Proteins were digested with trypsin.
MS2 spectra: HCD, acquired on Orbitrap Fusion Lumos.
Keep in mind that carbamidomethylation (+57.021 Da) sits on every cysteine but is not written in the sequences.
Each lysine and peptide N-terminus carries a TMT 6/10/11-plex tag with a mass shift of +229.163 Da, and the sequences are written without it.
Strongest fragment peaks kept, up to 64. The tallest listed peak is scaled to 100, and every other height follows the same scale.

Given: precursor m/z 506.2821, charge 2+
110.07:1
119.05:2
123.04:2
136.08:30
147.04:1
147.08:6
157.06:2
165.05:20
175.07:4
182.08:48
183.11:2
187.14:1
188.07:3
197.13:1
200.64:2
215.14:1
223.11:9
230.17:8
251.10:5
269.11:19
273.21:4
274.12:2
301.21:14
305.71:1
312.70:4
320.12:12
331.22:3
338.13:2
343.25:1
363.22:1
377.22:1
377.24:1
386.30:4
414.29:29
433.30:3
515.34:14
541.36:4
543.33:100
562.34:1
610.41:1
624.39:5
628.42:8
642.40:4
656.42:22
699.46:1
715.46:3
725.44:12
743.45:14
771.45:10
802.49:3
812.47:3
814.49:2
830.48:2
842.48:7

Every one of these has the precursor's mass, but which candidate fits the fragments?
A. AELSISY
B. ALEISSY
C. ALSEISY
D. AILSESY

It's B: ALEISSY.

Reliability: almost certain
Fragment assignments:
- 182.08: y1 +Y
- 269.11: y2 +S
- 301.21: b1 +A
- 414.29: b2 +L
- 543.33: b3 +E
- 656.42: b4 +I
- 743.45: b5 +S
- 830.48: b6 +S
- 251.10: y2-H2O
- 338.13: y3-H2O
- 725.44: b5-H2O
- 812.47: b6-H2O
- 273.21: a1
- 386.30: a2
- 515.34: a3
- 628.42: a4
- 715.46: a5
- 802.49: a6
- 147.08: int(SS-CO)
- 157.06: int(SS-H2O)
- 175.07: int(SS)
- 136.08: immonium Y
- 230.17: cleaved tag